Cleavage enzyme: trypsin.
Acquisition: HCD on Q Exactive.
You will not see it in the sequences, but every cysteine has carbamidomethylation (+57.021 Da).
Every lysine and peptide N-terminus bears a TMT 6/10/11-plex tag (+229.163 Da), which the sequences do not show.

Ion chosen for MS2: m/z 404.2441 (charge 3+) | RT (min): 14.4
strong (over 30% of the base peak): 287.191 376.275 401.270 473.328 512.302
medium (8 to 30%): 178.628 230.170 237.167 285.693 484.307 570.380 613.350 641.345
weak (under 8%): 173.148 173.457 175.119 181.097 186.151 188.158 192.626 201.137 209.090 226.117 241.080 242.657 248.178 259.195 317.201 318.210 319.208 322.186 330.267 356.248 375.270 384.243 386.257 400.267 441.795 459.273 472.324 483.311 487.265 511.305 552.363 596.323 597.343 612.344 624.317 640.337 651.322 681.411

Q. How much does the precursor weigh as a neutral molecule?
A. That works out to 1209.710 Da: (m/z − 1.00728) × 3.

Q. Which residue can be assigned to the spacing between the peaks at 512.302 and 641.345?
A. Difference 129.043, in line with glutamate (E) (residue mass 129.043).

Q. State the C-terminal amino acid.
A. Lysine, symbol K.

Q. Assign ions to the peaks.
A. 376.28 [y1]; 473.33 [y2]; 237.17 [y2(2+)]; 570.38 [y3]; 285.69 [y3(2+)]; 287.19 [b1]; 384.24 [b2]; 512.30 [b3]; 641.35 [b4]; 681.41 [y4-H2O]; 624.32 [b4-NH3]; 259.20 [a1]; 356.25 [a2]; 484.31 [a3]; 613.35 [a4]; 226.12 [internal PQ]; 230.17 [cleaved tag]

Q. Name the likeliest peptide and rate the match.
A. GPQEPPK (prob. 99%)

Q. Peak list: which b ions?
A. b1, b2, b3 and b4.